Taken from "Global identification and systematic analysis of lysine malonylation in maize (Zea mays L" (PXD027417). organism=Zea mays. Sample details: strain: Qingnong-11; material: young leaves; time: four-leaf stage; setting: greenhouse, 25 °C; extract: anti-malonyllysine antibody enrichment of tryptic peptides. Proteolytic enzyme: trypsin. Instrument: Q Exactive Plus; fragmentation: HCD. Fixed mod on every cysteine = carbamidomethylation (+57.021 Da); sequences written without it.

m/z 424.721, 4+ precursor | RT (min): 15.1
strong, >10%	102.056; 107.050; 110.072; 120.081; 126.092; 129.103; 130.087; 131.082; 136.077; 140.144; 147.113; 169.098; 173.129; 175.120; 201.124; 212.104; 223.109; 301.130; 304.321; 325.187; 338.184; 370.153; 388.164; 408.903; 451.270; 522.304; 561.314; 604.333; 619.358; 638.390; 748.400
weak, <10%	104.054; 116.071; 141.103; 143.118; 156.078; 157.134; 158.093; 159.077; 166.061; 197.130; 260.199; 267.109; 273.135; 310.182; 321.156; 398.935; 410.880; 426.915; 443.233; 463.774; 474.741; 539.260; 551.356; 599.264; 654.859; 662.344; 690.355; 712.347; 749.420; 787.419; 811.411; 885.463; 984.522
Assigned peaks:
175.120	y1
338.184	y2
451.270	y3
522.304	y4
619.358	y5
310.182	y5^2
748.400	y6
885.463	y7
443.233	y7^2
984.522	y8
654.859	y11^2
388.164	b3
599.264	b5
712.347	b6
811.411	b7
474.741	b8^2
539.260	b9^2
158.093	y1-NH3
321.156	y2-NH3
370.153	b3-H2O
223.109	a2
141.103	internal PA-CO
169.098	internal PA
212.104	internal PN
267.109	internal HE
273.135	internal YH-CO
301.130	internal YH
325.187	internal PNI
561.314	internal PNIVH
690.355	internal PNIVHE
102.056	Imm-E
110.072	Imm-H
136.077	Imm-Y
Ranked matches:
- SYHPNIVHEPAIYR - 99%
Elemental formula: C78H114N22O21; Theoretical neutral mass: 1694.8529 Da; Backbone bonds with an ion: 10 of 13; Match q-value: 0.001; Order taken from the database: S1-H3, P4-N5